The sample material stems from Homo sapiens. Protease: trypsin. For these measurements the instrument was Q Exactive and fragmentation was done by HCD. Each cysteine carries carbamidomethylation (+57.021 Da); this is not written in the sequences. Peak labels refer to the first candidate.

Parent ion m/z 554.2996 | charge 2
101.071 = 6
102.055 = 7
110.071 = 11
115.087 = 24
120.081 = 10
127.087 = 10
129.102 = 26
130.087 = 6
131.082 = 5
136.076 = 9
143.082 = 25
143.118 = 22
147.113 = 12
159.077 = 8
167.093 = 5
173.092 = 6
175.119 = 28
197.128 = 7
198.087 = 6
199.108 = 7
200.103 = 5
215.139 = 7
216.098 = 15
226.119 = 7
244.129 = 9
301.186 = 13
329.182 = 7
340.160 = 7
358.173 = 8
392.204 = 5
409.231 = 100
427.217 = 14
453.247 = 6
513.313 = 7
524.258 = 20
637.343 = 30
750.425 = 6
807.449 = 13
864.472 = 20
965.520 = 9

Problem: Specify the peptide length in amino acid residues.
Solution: A total of 11 residues.

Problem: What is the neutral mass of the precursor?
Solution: With 1.00728 as the proton mass, (m/z − 1.00728) × 2 = 1106.585 Da.

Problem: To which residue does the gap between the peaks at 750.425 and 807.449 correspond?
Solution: A gap of 57.024 fits glycine (G), residue mass 57.021.

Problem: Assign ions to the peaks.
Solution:
175.119,y1 +R
409.231,y3 +PH
524.258,y4 +D
637.343,y5 +I
750.425,y6 +I
807.449,y7 +G
864.472,y8 +G
965.520,y9 +T
143.082,b2 +AA
244.129,b3 +T
358.173,b5 +GG
392.204,y3-NH3
226.119,b3-H2O
340.160,b5-H2O
453.247,b6-H2O
115.087,a2
131.082,int(TG-CO)
159.077,int(TG)
173.092,int(AT)
198.087,int(TGG-H2O)
216.098,int(TGG)
329.182,int(TGGI)
110.071,immonium H

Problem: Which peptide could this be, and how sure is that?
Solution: AATGGIIDPHR [very high, 99%]